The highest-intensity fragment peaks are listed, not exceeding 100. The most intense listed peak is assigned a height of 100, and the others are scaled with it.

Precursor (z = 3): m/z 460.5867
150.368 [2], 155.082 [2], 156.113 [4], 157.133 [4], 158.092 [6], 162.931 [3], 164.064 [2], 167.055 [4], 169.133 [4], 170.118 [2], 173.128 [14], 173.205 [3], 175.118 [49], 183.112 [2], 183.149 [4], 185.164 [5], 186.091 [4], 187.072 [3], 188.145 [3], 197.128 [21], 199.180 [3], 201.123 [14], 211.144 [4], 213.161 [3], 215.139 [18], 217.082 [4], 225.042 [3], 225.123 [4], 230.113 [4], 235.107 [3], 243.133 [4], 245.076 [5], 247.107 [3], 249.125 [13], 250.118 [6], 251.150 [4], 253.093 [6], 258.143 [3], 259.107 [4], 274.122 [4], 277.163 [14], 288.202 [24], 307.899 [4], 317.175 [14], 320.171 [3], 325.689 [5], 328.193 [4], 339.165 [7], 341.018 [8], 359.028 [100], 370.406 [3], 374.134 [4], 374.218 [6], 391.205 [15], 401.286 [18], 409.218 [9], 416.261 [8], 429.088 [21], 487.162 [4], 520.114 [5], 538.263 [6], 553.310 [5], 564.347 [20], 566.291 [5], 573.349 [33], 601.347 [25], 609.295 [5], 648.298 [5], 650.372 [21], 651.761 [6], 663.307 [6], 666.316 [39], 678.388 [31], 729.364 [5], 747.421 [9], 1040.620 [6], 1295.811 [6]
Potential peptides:
  VM(+15.99)ALELGPHQIR | 98%
PTMs: oxidation on M2
Theoretical neutral mass: 1378.7391 Da
Mass error: -0.6 ppm
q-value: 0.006
Measured neutral mass: 1378.738 Da
Marked peaks: 158.092 (y1-NH3), 175.118 (y1), 183.112 (b2-CH4SO), 247.107 (b2), 277.163 (y4++), 288.202 (y2), 317.175 (y5-NH3++), 325.689 (y5++), 416.261 (y3), 538.263 (b10-NH3++), 650.372 (y5)

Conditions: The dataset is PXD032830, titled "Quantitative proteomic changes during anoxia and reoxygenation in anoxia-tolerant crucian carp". Tissue lysis, acetone precipitation, reduction and alkylation, trypsin digestion, ZipTip C18 cleanup; nano-LC on a 50 cm PepMap C18 column with a Q Exactive, data-dependent top-10 HCD, label-free quantification. Conditions of this sample: organism: Carassius carassius. The digest was prepared with trypsin. The instrument in this experiment was Q Exactive.